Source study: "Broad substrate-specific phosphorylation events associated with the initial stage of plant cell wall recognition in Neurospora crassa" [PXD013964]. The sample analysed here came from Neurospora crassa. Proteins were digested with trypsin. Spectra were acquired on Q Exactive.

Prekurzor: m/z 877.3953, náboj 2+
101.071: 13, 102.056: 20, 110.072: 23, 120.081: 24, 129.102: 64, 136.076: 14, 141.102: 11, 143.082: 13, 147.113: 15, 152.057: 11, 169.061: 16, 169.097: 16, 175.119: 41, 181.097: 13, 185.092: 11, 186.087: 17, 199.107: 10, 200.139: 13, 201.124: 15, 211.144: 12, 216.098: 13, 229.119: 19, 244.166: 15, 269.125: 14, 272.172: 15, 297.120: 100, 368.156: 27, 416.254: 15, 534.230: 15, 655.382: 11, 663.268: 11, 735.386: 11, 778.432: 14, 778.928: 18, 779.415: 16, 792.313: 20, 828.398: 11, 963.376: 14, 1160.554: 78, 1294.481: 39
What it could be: {"(ac)-S(ph)GQAKPTENMLWGGR": 0.85, "something unlisted": 0.15}
PTMs: acetylation on the N-terminus and phosphorylation on S1; Chemical formula: C71H113N22O26PS; Monoisotopic mass: 1752.7655 Da; Explained intensity: 38%; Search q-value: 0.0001; Species: Neurospora crassa; Neutral mass: 1752.776 Da; Order not shown by the fragments: S1-K5, P6-T7, E8-G14
Peak annotations:
immonium Q: 101.07
immonium E: 102.06
b2-H3PO4+: 169.06
y1+: 175.12
b3-H3PO4+: 297.12
b4-H3PO4+: 368.16
b7+: 792.31
parent-H3PO4++: 828.40
y10+: 1160.55